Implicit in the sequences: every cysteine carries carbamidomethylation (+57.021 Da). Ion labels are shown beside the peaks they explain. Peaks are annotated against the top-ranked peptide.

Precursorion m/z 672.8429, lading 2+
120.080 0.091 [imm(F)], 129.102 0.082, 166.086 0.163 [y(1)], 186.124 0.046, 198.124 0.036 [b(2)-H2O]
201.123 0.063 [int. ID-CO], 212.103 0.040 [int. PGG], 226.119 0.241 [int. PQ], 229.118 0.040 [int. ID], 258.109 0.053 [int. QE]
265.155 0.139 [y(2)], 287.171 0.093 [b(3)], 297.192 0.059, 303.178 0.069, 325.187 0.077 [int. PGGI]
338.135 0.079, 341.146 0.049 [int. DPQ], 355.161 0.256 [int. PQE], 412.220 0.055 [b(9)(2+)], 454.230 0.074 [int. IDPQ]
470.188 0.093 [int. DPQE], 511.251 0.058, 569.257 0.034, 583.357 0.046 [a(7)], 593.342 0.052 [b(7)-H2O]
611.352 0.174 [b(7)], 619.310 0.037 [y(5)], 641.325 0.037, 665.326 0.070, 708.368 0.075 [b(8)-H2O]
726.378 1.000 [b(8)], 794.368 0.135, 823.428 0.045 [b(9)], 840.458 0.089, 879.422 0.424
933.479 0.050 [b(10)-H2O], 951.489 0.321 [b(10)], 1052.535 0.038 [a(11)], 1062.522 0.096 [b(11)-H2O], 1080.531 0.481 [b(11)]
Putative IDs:
  KSAPGGIDPQEVF, 99%
Modified residues: none | Calculated mass: 1343.6721 Da | Mass error: -0.7 ppm | Share of listed intensity explained: 77% | Backbone bonds with an ion: 7 of 12 | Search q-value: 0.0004 | Species: Caenorhabditis elegans

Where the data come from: The sample originates from Caenorhabditis elegans. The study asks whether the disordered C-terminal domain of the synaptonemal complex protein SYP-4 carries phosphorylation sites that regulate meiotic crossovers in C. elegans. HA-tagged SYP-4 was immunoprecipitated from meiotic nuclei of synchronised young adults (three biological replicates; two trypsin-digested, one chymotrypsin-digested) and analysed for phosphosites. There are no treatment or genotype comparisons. Proteins were cut into peptides with chymotrypsin.